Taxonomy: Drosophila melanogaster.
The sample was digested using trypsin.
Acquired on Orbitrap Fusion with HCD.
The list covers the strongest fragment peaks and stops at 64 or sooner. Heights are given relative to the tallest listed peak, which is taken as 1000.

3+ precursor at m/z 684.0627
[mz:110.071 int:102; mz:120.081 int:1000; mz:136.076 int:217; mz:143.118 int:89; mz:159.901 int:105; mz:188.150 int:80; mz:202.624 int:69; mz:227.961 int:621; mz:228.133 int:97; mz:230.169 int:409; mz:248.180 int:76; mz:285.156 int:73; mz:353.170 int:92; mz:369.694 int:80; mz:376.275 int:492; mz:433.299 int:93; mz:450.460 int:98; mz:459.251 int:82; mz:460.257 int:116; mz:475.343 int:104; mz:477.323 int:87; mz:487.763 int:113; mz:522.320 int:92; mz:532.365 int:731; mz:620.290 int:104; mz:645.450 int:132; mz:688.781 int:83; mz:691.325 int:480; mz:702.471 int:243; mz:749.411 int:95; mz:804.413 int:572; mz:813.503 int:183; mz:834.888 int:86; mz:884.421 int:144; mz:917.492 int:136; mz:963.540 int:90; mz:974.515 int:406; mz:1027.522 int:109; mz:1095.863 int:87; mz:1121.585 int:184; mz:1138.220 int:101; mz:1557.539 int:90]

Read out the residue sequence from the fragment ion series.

For the precursor at m/z 684.0627 in charge state 3+, the neutral mass is 2049.166 Da.

y ladder, read from the C-terminal end, beginning with water plus a proton (19.018):
y1 376.275: +357.257 = K(+229.16)
y2 475.343: +99.068 = V
y3 532.365: +57.022 = G
y4 645.450: +113.085 = L/I
y5 702.471: +57.021 = G
Going from the last y ion to the whole peptide (MH+): 1347.70 = a stretch of undetermined residues

b fragments, read from the N-terminus, starting with one proton (1.007):
b2 460.257: +459.250 = tentatively E + T, after taking off the terminal +229.16, order unknown
b3 620.290: +160.033 = C(+57.02)
b4 691.325: +71.035 = A
b5 804.413: +113.088 = L/I
b6 917.492: +113.079 = L/I
b7 974.515: +57.023 = G
b8 1121.585: +147.070 = F

Between the cleavages of b 1121.585 and y 702.471, by the precursor mass: 227.12 = tentatively A + R, or L/I + N, or Q + V, order unknown

Result: <gap 459.250>C[+57.0215]ALLGF<gap 227.12>GLGVK[+229.1629], incomplete where a mass is shown. Mass does not tell L from I, so L stands for either.

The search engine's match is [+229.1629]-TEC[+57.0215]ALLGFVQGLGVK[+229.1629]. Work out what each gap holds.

[+229.1629]-TE accounts for the 459.250 gap (calc. 459.253).
VQ accounts for the 227.12 gap (calc. 227.127).
Calculated mass 2049.170 Da; observed 2049.166 Da.

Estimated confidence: confident
Explained peaks:
Imm-F: 120.081
y3: 532.365
b5: 804.413
y1: 376.275
b4: 691.325
intact tag: 230.169
b7: 974.515
y5: 702.471
b8: 1121.585
y6-NH3: 813.503
b6: 917.492
y4: 645.450
b2: 460.257
b3: 620.290
y2: 475.343
int(VQ): 228.133
int(VQG): 285.156